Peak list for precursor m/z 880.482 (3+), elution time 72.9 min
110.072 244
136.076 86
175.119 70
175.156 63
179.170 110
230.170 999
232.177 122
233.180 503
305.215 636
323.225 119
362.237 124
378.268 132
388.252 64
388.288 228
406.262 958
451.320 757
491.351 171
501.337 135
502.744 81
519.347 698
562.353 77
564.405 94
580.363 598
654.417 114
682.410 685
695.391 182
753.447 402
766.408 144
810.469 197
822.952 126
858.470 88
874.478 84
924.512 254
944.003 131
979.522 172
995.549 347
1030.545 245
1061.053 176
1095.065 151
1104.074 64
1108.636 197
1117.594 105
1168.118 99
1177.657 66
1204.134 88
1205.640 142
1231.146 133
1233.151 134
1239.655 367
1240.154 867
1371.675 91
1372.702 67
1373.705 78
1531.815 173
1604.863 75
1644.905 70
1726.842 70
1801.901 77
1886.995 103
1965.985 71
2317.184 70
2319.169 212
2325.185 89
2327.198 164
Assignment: [TMTpro]-TIQQVNDLLDSIASNNSAK[TMTpro] (40%)
Assignments: b1 = 406.262, y1 = 451.320, b2 = 519.347, tag ion = 305.215, y7 = 995.549, y6 = 924.512, y8 = 1108.636, y17++ = 1061.053, b11 = 1531.815, a2 = 491.351, b2-H2O = 501.337, a1 = 378.268, y18++ = 1117.594, prec-H2O+++ = 874.478, b12 = 1644.905, y9-H2O = 1177.657

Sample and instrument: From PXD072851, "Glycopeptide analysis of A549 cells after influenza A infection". Sample conditions: organism: Homo sapiens; influenza A virus; strain: A549; material: cells; fraction: F14. The peptides come from proteins digested with trypsin. Fragmentation technique: HCD.